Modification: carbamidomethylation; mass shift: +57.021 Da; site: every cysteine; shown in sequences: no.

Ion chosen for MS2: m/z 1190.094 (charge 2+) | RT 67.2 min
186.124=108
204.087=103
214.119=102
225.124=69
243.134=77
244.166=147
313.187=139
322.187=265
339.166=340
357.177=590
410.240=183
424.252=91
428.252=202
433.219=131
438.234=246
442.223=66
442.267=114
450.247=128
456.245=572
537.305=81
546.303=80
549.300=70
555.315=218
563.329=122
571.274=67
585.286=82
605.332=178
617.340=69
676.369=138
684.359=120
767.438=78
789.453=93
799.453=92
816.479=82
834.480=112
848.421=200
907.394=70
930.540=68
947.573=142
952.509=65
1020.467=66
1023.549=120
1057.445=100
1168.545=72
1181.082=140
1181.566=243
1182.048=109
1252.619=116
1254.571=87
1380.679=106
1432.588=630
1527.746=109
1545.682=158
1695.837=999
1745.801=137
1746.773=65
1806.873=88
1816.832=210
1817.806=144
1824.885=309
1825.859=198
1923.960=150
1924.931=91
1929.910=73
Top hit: EINVVEPAFQNDAYIAYPTPK
Posterior probability: 0.99
Formula: C110H163N25O34 | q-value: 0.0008 | Protein's organism: Psylliodes chrysocephalus | Neutral mass: 2378.173 Da
Assignments:
244.166: y2
442.267: y4
605.332: y5
676.369: y6
789.453: y7
952.509: y8
1023.549: y9
1252.619: y11
1380.679: y12
1527.746: y13
1695.837: y15
848.421: y15++
1824.885: y16
1923.960: y17
243.134: b2
357.177: b3
456.245: b4
555.315: b5
684.359: b6
424.252: y4-H2O
1806.873: y16-H2O
225.124: b2-H2O
339.166: b3-H2O
438.234: b4-H2O
537.305: b5-H2O
428.252: a4
1181.082: parent-H2O++
186.124: int NV-CO
214.119: int NV
313.187: int NVV

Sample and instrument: Material from Psylliodes chrysocephalus was analysed. Conditions of this sample: material: whole body, adult females (pool of 4). The enzyme used for digestion was trypsin. The instrument was Q Exactive, and the fragmentation method was HCD.